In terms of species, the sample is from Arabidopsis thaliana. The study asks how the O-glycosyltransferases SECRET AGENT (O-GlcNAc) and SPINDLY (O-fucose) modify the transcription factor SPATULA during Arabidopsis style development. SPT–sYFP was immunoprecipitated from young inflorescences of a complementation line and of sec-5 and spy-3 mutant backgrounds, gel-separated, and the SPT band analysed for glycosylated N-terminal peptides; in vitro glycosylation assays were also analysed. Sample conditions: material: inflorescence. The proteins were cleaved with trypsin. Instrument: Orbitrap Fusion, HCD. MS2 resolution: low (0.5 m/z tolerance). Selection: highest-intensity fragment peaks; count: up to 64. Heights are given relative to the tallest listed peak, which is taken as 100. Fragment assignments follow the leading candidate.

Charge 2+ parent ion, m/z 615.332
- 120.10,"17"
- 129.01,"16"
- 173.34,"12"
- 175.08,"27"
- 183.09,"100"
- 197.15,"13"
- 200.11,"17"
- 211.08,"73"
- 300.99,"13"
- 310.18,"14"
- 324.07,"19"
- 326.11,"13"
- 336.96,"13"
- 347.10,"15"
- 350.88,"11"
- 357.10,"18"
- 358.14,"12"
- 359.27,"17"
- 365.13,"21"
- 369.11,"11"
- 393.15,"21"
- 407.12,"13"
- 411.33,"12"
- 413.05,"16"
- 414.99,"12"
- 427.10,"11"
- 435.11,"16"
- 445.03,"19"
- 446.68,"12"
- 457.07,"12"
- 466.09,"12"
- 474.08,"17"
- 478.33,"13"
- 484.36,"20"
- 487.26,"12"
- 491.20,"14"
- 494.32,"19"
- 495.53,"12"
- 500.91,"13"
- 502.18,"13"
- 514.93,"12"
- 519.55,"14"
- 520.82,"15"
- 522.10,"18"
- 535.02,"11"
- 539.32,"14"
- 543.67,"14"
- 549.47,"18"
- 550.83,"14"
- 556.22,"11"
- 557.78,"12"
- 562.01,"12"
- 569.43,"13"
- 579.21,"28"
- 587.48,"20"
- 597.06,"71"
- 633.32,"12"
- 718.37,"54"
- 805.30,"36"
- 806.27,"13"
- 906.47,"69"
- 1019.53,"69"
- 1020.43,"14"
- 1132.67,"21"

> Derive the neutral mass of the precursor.
The value is 1228.649 Da, the product of (m/z − 1.00728) and 2.

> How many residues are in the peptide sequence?
The peptide is 11 residues long.

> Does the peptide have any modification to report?
No, there is none to report.

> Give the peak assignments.
y1 at 175.08, y3 at 393.15, y4 at 522.10, y6 at 718.37, y7 at 805.30, y8 at 906.47, y9 at 1019.53, y10 at 1132.67, b2 at 211.08, b3 at 324.07, b4-H2O at 407.12, b5-H2O at 494.32, a2 at 183.09, y7 iso1 at 806.27, y9 iso1 at 1020.43

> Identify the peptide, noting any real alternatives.
#1 PLLTSPVEMSR (99%)

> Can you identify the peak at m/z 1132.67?
What appears at m/z 1132.67 is y10, namely the last 10 residues (LLTSPVEMSR), charge 1+.

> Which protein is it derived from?
Transcription factor SPATULA (SPT, Q9FUA4), residues 327 to 337 (shared; other genes: 3).

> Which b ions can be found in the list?
b2 and b3.

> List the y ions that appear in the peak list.
y1, y3, y4, y6, y7, y8, y9 and y10.